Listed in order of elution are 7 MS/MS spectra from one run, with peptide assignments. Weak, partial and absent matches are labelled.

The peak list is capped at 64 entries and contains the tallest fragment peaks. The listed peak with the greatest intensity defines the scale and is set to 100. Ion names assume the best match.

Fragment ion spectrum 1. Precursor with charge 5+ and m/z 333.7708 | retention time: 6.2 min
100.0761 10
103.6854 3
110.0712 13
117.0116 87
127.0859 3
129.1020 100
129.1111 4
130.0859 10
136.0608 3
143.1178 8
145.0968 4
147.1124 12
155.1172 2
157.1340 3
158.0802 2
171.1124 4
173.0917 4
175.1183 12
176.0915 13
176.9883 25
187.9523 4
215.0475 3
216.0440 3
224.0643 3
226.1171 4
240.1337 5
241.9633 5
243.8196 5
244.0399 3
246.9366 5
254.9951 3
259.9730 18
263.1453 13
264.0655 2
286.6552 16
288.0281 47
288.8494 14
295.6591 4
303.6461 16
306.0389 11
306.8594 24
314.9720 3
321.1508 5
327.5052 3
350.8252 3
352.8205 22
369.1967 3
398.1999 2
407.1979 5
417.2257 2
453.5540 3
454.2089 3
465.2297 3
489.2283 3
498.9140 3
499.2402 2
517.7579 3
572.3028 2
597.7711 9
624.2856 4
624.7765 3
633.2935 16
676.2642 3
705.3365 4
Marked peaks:
- 147.1124: y1 +K
- 295.6591: y5++
- 705.3365: y6 +D
- 417.2257: y7++ +K
- 517.7579: y9++ +SN
- 597.7711: y10++ +C(cam)
- 633.2935: y11++ +A
- 465.2297: y12+++ +K
- 498.9140: y13+++ +T
- 171.1124: b2 +VA
- 129.1020: y1-H2O
- 130.0859: y1-NH3
- 572.3028: y5-H2O
- 286.6552: y5-H2O++
- 624.2856: y11-H2O++
- 624.7765: y11-NH3++
- 143.1178: a2
Top hit: VATKAC(cam)SNKDEKGEK
Confidence: very high
Theoretical neutral mass: 1663.8199 Da
Mass error: -1.4 ppm
Explained intensity: 32%
Bond coverage: 9 of 14
Species: Homo sapiens

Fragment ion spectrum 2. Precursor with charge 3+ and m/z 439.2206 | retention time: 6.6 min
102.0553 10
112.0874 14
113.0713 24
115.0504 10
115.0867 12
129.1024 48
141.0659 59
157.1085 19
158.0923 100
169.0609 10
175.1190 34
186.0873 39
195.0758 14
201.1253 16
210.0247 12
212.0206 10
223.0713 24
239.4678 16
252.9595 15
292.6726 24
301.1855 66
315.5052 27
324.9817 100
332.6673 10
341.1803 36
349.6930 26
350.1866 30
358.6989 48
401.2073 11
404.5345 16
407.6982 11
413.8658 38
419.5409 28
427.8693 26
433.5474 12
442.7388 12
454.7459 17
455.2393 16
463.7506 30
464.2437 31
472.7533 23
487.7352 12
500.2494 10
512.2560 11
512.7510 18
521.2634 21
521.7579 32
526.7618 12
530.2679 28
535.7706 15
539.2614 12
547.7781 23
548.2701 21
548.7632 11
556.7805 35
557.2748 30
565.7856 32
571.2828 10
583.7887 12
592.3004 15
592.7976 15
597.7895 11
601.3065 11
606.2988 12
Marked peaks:
- 175.1190: y1 +R
- 301.1855: y4++ +RRN
- 358.6989: y5++ +D
- 472.7533: y7++ +LD
- 530.2679: y8++ +D
- 565.7856: y9++ +A
- 601.3065: y10++ +A
- 401.2073: y10+++
- 186.0873: b2 +NA
- 157.1085: y1-H2O
- 292.6726: y4-NH3++
- 349.6930: y5-H2O++
- 350.1866: y5-NH3++
- 407.6982: y6-NH3++
- 463.7506: y7-H2O++
- 464.2437: y7-NH3++
- 521.2634: y8-H2O++
- 521.7579: y8-NH3++
- 556.7805: y9-H2O++
- 557.2748: y9-NH3++
- 592.3004: y10-H2O++
- 592.7976: y10-NH3++
- 169.0609: b2-NH3
- 158.0923: a2
- 433.5474: precursor-NH3+++
- 500.2494: LDDR internal
- 112.0874: R-NH3 immonium
Top hit: NAADLDDRRNR
Confidence: very high
Theoretical neutral mass: 1314.6389 Da
Mass error: +0.8 ppm
Explained intensity: 49%
Bond coverage: 7 of 10
Species: Homo sapiens

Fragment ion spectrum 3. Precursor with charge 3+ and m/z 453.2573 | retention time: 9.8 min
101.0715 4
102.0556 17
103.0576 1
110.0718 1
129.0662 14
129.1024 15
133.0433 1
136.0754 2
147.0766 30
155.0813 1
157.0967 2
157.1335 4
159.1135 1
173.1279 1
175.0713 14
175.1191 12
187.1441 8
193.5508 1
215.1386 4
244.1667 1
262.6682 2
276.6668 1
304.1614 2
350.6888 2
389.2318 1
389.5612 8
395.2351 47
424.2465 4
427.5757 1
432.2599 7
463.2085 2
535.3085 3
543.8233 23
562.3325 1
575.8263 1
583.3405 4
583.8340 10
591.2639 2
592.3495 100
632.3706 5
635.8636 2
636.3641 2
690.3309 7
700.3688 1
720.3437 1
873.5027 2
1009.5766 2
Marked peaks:
- 175.1191: y1 +R
- 304.1614: y2 +E
- 432.2599: y3 +K
- 632.3706: y5 +SL
- 543.8233: y9++
- 592.3495: y10++ +P
- 395.2351: y10+++
- 635.8636: y11++ +S
- 424.2465: y11+++
- 175.0713: b2 +SS
- 535.3085: y9-NH3++
- 583.3405: y10-H2O++
- 583.8340: y10-NH3++
- 147.0766: a2
- 155.0813: PG internal
- 101.0715: Q immonium
- 102.0556: E immonium
- 103.0576: E immonium isotope
- 636.3641: y11++ isotope
Top hit: SSPGRIQSLKER
Confidence: very high
Theoretical neutral mass: 1356.7474 Da
Mass error: +2.0 ppm
Explained intensity: 76%
Bond coverage: 7 of 11
Species: Homo sapiens

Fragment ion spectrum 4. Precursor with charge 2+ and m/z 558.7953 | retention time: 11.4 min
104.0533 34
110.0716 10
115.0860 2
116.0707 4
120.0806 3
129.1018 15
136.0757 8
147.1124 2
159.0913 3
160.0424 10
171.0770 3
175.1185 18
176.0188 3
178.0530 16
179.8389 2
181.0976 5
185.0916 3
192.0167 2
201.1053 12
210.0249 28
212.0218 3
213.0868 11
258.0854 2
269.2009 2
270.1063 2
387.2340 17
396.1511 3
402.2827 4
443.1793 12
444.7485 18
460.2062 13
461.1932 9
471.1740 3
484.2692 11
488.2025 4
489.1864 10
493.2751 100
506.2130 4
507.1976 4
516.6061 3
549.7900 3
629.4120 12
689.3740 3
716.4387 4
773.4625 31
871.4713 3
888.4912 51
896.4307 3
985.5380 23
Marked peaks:
- 175.1185: y1 +R
- 402.2827: y3 +KV
- 629.4120: y6 +AGV
- 716.4387: y7 +S
- 773.4625: y8 +G
- 387.2340: y8++
- 888.4912: y9 +N(deam)
- 444.7485: y9++
- 985.5380: y10 +P
- 493.2751: y10++
- 871.4713: y9-NH3
- 484.2692: y10-H2O++
- 201.1053: a2
- 549.7900: precursor-H2O++
- 185.0916: PN(deam)-CO internal
- 213.0868: PN(deam) internal
- 270.1063: PN(deam)G internal
- 104.0533: M immonium
Top hit: MPN(deam)GSAGVKVR
Confidence: very high
Theoretical neutral mass: 1115.5757 Da
Mass error: +0.3 ppm
Explained intensity: 65%
Bond coverage: 7 of 10
Species: Homo sapiens

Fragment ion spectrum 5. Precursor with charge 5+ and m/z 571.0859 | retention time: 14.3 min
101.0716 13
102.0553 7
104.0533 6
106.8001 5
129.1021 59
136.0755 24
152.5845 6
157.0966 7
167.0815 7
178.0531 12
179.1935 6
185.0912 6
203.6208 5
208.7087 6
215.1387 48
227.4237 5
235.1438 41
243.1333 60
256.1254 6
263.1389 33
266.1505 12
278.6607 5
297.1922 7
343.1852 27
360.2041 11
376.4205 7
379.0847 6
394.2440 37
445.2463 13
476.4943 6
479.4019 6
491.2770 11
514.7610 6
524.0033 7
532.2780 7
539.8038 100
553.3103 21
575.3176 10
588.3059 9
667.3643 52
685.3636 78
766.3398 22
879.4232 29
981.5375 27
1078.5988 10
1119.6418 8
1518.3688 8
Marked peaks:
- 588.3059: y5
- 685.3636: y6 +P
- 343.1852: y6++
- 981.5375: y9 +PAK
- 491.2770: y9++
- 1078.5988: y10 +P
- 539.8038: y10++
- 360.2041: y10+++
- 575.3176: y11++ +A
- 667.3643: y13++ +PS
- 445.2463: y13+++
- 243.1333: b2 +LE
- 215.1387: a2
- 157.0966: SP-CO internal
- 167.0815: SP-H2O internal
- 185.0912: SP internal
- 266.1505: APP internal
- 297.1922: PAK internal
- 394.2440: PPAK internal
- 101.0716: Q immonium
- 102.0553: E immonium
- 104.0533: M immonium
Top hit: LEMTAAKNTNNN(deam)QSPSAPPAKPPSTQR
Confidence: very low
Also possible: LEMTAAKN(deam)TNNNQSPSAPPAKPPSTQR (very low); LEMTAAKNTN(deam)NNQSPSAPPAKPPSTQR (very low); LEMTAAKNTNN(deam)NQSPSAPPAKPPSTQR (very low)

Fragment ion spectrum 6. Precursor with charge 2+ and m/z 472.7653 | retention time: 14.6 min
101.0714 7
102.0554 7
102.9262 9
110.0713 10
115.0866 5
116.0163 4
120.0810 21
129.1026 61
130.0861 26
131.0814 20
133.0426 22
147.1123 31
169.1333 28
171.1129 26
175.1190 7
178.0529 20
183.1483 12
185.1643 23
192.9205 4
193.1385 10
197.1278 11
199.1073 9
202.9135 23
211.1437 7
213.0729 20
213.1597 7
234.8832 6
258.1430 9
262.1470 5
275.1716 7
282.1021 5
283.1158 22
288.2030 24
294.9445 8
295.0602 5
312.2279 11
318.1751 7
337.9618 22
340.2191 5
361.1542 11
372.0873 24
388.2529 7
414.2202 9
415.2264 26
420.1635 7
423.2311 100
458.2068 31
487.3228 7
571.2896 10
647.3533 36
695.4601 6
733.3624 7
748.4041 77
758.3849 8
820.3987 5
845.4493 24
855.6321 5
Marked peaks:
- 147.1123: y1 +K
- 275.1716: y2 +Q
- 388.2529: y3 +L
- 487.3228: y4 +V
- 647.3533: y5 +C(cam)
- 748.4041: y6 +T
- 845.4493: y7 +P
- 423.2311: y7++
- 197.1278: b2 +VP
- 458.2068: b4 +TC(cam)
- 129.1026: y1-H2O
- 130.0861: y1-NH3
- 258.1430: y2-NH3
- 414.2202: y7-H2O++
- 169.1333: a2
- 171.1129: PT-CO internal
- 185.1643: VL-CO internal
- 199.1073: PT internal
- 213.1597: VL internal
- 361.1542: TC(cam)V internal
- 571.2896: PTC(cam)VL internal
- 101.0714: Q immonium
- 133.0426: C(cam) immonium
Top hit: VPTC(cam)VLQK
Confidence: very high
Theoretical neutral mass: 943.5161 Da
Mass error: -0.0 ppm
Explained intensity: 60%
Bond coverage: 7 of 7
Species: Homo sapiens

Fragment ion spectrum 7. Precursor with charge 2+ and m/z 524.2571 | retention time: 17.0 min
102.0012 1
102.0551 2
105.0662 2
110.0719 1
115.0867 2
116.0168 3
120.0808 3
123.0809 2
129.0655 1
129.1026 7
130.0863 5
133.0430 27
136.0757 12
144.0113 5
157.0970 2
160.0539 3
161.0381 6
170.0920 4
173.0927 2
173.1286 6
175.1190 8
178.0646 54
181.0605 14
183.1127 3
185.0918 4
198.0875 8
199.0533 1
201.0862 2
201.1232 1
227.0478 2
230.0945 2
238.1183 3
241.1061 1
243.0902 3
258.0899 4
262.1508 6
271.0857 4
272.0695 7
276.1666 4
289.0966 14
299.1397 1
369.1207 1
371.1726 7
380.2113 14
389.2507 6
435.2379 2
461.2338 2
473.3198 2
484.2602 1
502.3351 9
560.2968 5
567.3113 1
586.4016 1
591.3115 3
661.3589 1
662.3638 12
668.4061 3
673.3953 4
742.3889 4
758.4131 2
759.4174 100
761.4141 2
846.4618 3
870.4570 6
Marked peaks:
- 175.1190: y1 +R
- 276.1666: y2 +T
- 389.2507: y3 +L
- 502.3351: y4 +L
- 662.3638: y5 +C(cam)
- 759.4174: y6 +P
- 380.2113: y6++
- 289.0966: b2 +C(cam)Q
- 742.3889: y6-NH3
- 870.4570: y7-NH3
- 435.2379: y7-H2O++
- 271.0857: b2-H2O
- 272.0695: b2-NH3
- 369.1207: b3-NH3
- 133.0430: a1
- 230.0945: PC(cam)-CO internal
- 258.0899: PC(cam) internal
- 371.1726: PC(cam)L internal
- 484.2602: PC(cam)LL internal
Top hit: C(cam)QPC(cam)LLTR
Confidence: very high
Theoretical neutral mass: 1046.5001 Da
Mass error: -0.5 ppm
Explained intensity: 54%
Bond coverage: 6 of 7
Species: Homo sapiens

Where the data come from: The biological material was derived from Homo sapiens. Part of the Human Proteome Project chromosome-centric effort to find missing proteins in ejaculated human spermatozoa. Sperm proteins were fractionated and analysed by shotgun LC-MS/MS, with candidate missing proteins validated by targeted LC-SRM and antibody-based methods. Sample conditions: material: ejaculated spermatozoa. Digest: trypsin. Note that fragmentation was by HCD.